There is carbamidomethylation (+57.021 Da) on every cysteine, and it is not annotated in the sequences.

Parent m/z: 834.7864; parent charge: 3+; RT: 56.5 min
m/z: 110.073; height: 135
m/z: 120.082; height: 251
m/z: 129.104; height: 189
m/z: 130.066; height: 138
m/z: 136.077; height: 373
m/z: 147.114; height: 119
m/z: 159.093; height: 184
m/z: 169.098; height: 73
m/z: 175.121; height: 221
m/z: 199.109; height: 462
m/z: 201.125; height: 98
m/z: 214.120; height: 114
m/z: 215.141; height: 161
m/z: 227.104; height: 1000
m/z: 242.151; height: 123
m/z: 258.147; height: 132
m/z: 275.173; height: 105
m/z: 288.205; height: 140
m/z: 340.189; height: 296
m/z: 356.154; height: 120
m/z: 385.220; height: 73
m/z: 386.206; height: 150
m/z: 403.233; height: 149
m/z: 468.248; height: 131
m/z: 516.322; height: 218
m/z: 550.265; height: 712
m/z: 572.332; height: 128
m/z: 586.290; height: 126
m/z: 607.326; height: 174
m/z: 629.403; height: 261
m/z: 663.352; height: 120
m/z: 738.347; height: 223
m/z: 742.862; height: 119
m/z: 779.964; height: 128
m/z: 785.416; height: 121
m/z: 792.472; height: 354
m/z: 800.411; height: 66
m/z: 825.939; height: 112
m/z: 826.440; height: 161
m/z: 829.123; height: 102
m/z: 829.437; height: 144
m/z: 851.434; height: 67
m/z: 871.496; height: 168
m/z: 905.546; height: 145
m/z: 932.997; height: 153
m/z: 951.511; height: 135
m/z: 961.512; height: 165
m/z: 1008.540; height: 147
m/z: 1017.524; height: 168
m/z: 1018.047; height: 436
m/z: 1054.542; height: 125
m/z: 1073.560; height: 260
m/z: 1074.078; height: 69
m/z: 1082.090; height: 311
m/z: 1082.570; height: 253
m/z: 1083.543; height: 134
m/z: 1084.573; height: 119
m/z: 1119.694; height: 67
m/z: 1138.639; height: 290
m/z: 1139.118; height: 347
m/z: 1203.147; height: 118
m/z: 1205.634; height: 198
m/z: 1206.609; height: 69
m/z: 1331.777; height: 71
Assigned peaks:
120.082	immonium F
129.104	y1-H2O+
136.077	immonium Y
147.114	y1+
199.109	a2+
215.141	internal-TL
227.104	b2+
242.151	internal-IQ
258.147	y2-NH3+
275.173	y2+
340.189	b3+
385.220	y3-H2O+
386.206	y3-NH3+
403.233	y3+
468.248	b4+
516.322	y4+
586.290	b10++
629.403	y5+
742.862	b13++
785.416	b7+
792.472	y6+
829.123	precursor-NH3+++
905.546	y7+
932.997	y15++
1018.047	y17++
1073.560	y18-NH3++
1082.090	y18++
1119.694	y9+
1138.639	y19++
1203.147	y20++
1331.777	y11+
Candidate: PEIQGIFDRDPDTLLYLLQQK
Match probability: 0.99
Matched intensity: 56%; Protein match: Nuclear receptor-binding factor 2 (NRBF2, Q96F24); Neutral mass: 2501.337 Da; Order not shown by the fragments: G5-I6, D8-D10, P11-D12

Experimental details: The sample material stems from Homo sapiens. Fragment ions were generated by HCD.